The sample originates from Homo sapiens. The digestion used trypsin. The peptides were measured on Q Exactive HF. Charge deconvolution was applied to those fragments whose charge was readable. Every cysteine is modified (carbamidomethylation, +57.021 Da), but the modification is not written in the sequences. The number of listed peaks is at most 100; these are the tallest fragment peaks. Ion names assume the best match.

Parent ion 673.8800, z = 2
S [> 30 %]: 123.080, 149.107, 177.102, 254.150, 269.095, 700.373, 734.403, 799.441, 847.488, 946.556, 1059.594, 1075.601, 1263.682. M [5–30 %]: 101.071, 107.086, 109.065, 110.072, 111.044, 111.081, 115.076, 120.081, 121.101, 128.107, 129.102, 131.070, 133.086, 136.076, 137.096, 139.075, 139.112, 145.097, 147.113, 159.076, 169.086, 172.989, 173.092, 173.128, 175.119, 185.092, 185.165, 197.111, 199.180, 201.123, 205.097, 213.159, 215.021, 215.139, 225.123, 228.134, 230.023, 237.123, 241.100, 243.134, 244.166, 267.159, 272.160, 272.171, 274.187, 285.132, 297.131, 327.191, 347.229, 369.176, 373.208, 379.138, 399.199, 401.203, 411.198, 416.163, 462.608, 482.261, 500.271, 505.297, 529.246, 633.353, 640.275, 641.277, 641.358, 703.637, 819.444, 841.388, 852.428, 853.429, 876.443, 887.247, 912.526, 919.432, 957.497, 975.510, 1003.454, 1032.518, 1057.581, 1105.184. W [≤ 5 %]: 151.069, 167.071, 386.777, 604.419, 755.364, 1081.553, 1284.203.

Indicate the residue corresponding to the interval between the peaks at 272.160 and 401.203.
The spacing of 129.043 matches glutamine (Q) with deamidation, whose residue mass is 129.043.

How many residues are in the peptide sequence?
It contains 13 residues.

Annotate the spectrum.
147.113 y1 +K | 347.229 y3 +SL | 505.297 y5 +GT | 633.353 y6 +Q | 734.403 y7 +T | 847.488 y8 +I | 946.556 y9 +V | 1075.601 y10 +Q(deam) | 159.076 b2 +GT | 272.160 b3 +I | 401.203 b4 +Q(deam) | 500.271 b5 +V | 129.102 y1-H2O | 1057.581 y10-H2O | 254.150 b3-H2O | 482.261 b5-H2O | 244.166 a3 | 373.208 a4 | 101.071 immonium Q

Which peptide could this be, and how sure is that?
GTIQ(deam)VITQGTSLK, 0.99

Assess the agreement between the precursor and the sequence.
The expected m/z is 673.8799, making the error +0.1 ppm.

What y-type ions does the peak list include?
y1, y3, y5, y6, y7, y8, y9 and y10.

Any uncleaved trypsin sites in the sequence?
No site was missed.